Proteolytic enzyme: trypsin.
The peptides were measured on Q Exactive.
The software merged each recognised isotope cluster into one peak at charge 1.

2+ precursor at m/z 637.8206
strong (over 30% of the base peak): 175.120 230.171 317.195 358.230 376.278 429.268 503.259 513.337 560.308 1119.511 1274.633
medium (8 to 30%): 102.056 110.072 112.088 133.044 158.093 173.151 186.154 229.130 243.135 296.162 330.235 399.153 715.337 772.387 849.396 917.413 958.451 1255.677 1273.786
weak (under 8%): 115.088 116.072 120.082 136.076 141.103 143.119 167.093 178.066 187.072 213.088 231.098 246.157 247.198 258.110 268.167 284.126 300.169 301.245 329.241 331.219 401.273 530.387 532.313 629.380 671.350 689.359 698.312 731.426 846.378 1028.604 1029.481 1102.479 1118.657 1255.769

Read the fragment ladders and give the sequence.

Charge 2+ and m/z 637.8206 put the neutral mass of the precursor at 1273.627 Da.

y ladder from the C-terminus, baseline water + proton = 19.018:
y1 175.120: +156.102 = R
y2 246.157: +71.037 = A
y3 317.195: +71.038 = A
y ion 503.259: +186.064 = tentatively W, or A + D, or E + G, order unknown
y ion 715.337: +212.078 = tentatively D + P, order unknown
y ion 846.378: +131.041 = M
y ion 917.413: +71.035 = A
From the last y ion up to MH+: 357.22 = Q with the terminal +229.16

From a start of one proton (1.007), the b ions read from the N-terminal end:
b1 358.230: +357.223 = Q with the terminal +229.16
b2 429.268: +71.038 = A
b3 560.308: +131.040 = M
b5 772.387: +212.079 = tentatively D + P, order unknown
b ion 958.451: +186.064 = tentatively W, or A + D, or E + G, order unknown
b ion 1029.481: +71.030 = A
Subtracting water and the last b ion from MH+: 227.14 = tentatively A + R, or L/I + N, or Q + V, order unknown

Combined: [TMT6plex]-QAM[212.079 Da][186.064 Da]AAR. These steps give only the mass of each gap.

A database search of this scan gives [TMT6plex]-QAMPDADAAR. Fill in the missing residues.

212.079: PD, 212.080 by calculation
186.064: AD, 186.064 by calculation
Peptide mass: 1273.629 Da (calculated).

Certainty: 0.99
Ions assigned: 112.088 -> imm R-NH3, 158.093 -> y1-NH3, 175.120 -> y1, 187.072 -> DA internal, 213.088 -> PD internal, 229.130 -> y2-NH3, 230.171 -> intact tag, 246.157 -> y2, 258.110 -> ADA internal, 284.126 -> PDA internal, 300.169 -> y3-NH3, 317.195 -> y3, 330.235 -> a1, 358.230 -> b1, 399.153 -> PDAD internal, 401.273 -> a2, 429.268 -> b2, 503.259 -> y5, 532.313 -> a3, 560.308 -> b3, 698.312 -> y7-NH3, 715.337 -> y7, 772.387 -> b5, 846.378 -> y8, 917.413 -> y9, 958.451 -> b7, 1029.481 -> b8, 1274.633 -> precursor